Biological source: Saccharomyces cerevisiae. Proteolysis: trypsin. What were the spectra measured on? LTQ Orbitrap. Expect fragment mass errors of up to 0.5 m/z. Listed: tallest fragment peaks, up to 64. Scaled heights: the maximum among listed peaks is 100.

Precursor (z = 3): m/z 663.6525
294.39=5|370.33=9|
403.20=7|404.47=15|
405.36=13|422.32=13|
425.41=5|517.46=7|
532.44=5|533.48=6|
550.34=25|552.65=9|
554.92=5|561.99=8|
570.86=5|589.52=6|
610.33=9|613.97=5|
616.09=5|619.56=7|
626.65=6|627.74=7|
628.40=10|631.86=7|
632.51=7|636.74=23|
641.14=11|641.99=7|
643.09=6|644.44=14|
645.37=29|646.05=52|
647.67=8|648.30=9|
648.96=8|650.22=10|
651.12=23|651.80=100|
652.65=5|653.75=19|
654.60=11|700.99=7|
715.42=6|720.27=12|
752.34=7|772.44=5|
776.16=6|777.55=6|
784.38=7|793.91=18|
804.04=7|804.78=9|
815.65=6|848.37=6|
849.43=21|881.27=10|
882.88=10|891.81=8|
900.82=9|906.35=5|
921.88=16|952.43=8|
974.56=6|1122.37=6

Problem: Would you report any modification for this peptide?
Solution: No, none.

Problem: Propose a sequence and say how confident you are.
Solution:
* STDVWYEASTWIQQFK (prob. 0.99)

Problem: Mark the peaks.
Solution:
m/z 294.39: y2
m/z 422.32: y3
m/z 550.34: y4
m/z 849.43: y6
m/z 425.41: y6 2+
m/z 554.92: y9 2+
m/z 619.56: y10 2+
m/z 700.99: y11 2+
m/z 793.91: y12 2+
m/z 900.82: y14 2+
m/z 403.20: b4
m/z 752.34: b6
m/z 881.27: b7
m/z 952.43: b8
m/z 570.86: b10 2+
m/z 720.27: b12 2+
m/z 784.38: b13 2+
m/z 848.37: b14 2+
m/z 921.88: b15 2+
m/z 645.37: y5-H2O
m/z 610.33: y10-H2O 2+

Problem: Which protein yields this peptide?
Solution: Actin-related protein 7 (ARP7, Q12406), residues 217 to 232.

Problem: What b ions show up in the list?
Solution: b4, b6, b7, b8, b10, b12, b13, b14 and b15.